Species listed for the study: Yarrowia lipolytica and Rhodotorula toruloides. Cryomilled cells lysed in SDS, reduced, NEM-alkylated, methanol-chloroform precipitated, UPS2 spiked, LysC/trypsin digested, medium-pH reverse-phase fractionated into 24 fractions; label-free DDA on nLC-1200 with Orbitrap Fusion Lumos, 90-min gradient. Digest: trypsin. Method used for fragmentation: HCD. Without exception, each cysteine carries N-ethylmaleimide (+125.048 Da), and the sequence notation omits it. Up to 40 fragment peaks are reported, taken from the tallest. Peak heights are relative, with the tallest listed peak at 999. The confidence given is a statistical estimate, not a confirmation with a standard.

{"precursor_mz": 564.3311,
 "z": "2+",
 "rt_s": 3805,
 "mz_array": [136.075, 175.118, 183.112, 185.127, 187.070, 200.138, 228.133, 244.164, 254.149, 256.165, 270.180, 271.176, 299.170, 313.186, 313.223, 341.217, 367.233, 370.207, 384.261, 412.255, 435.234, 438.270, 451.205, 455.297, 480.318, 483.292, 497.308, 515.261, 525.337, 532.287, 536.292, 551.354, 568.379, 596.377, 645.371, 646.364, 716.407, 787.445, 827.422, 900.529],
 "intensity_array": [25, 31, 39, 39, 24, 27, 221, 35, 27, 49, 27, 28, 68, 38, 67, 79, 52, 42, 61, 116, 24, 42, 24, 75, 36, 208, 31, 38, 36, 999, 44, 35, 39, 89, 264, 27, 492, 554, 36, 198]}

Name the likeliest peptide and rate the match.
AGVLAALPPYR (prob. 99%)

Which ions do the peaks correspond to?
ion	m/z
y1 +R	175.118
y3 +PY	435.234
y4 +P	532.287
y5 +L	645.371
y6 +A	716.407
y7 +A	787.445
y8 +L	900.529
b3 +AGV	228.133
b4 +L	341.217
b5 +A	412.255
b6 +A	483.292
b7 +L	596.377
y4-NH3	515.261
a3	200.138
a4	313.223
a5	384.261
a6	455.297
a7	568.379
int LA	185.127
int LAA	256.165
int GVL	270.180
immonium Y	136.075

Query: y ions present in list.
y1, y3, y4, y5, y6, y7 and y8.

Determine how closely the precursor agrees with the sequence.
From the calculated m/z, 564.3322, an error of -2.0 ppm follows.

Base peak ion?
The ion observed at m/z 532.287 is y4. It represents the last 4 residues (PPYR), charge 1+.